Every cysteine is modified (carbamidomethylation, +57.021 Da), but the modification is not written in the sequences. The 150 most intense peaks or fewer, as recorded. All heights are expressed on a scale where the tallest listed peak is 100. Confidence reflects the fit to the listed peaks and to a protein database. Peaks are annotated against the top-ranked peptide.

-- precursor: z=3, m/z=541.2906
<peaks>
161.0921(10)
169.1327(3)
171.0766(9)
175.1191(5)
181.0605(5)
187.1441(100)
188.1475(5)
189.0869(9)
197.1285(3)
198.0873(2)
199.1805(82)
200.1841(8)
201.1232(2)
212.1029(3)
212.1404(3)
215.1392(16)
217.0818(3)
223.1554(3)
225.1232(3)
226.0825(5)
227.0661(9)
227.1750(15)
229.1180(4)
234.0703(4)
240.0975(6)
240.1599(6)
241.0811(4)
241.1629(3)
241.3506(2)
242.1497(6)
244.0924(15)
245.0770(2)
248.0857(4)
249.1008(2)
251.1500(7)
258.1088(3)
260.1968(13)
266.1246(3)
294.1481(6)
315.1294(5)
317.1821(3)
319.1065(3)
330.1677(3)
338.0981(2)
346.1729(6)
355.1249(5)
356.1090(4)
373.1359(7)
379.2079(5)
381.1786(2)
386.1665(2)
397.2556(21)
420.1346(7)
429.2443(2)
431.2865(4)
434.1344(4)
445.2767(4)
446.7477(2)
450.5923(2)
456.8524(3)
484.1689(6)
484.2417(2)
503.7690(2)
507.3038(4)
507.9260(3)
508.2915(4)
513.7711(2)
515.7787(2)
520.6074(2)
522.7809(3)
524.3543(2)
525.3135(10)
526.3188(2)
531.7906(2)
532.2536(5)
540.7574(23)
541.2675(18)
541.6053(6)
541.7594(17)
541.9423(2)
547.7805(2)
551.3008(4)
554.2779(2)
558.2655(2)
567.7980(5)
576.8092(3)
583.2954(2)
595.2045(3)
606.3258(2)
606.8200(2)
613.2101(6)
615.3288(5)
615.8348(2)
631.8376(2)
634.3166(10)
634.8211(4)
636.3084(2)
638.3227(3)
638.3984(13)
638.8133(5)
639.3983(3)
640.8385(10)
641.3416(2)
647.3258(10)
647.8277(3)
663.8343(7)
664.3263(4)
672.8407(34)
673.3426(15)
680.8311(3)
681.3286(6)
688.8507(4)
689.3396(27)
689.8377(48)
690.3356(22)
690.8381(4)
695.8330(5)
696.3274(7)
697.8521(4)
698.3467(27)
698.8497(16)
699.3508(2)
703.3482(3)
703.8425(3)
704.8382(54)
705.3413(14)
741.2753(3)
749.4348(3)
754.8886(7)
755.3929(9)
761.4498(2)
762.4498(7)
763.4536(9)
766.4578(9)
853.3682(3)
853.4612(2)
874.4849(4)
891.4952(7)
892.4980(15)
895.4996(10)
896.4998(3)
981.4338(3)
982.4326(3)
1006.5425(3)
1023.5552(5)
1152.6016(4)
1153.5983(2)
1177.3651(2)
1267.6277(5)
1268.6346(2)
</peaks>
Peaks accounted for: y2 +LK = 260.1968 | y3 +H = 397.2556 | y4 +Q = 525.3135 | y5 +I = 638.3984 | y6 +Q = 766.4578 | y7 +E = 895.4996 | y8 +Q = 1023.5552 | y9 +Q[Deamidated] = 1152.6016 | y9^2 = 576.8092 | y10 +D = 1267.6277 | y10^2 = 634.3166 | y11^2 +Q = 698.3467 | y12^2 +I = 754.8886 | b2 +LI = 227.1750 | y4-18 = 507.3038 | y4-17 = 508.2915 | y6-17 = 749.4348 | y8-17^2 = 503.7690 | y9-18^2 = 567.7980 | y11-18^2 = 689.3396 | y11-17^2 = 689.8377 | a2 = 199.1805 | int(QDQ[Deamidated]) = 373.1359 | int(IQH) = 379.2079 | int(QEQ) = 386.1665 | a2 isotope = 200.1841 | y4 isotope = 526.3188 | y10^2 isotope = 634.8211 | y5 isotope = 639.3983 | y11-17^2 isotope = 690.3356 | y11-17^2 2nd isotope = 690.8381 | y11^2 isotope = 698.8497 | y11^2 2nd isotope = 699.3508 | y12^2 isotope = 755.3929 | y7 isotope = 896.4998 | y9 isotope = 1153.5983 | y10 isotope = 1268.6346
Proposed peptides: {"LIQDQ[Deamidated]QEQIQHLK": 0.95, "LIQDQQ[Deamidated]EQIQHLK": 0.05}
Mods: deamidation on Q5 | Chemical formula: C70H116N20O24 | Precursor error: +1.7 ppm | Intensity explained: 37% | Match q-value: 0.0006 | Protein: DNA repair protein RAD50 (RAD50, Q92878) | Residues: 852-864 | Protein's organism: Homo sapiens | Measured neutral mass: 1620.850 Da | Order not fixed by the main ion series: L12-K13

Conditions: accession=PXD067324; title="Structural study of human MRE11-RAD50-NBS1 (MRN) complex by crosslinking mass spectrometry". The analysed material came from Homo sapiens. The protein sample was treated with trypsin for digestion. The data come from Orbitrap Exploris 480. Fragment m/z values are singly charged equivalents where a charge could be assigned, and as recorded otherwise.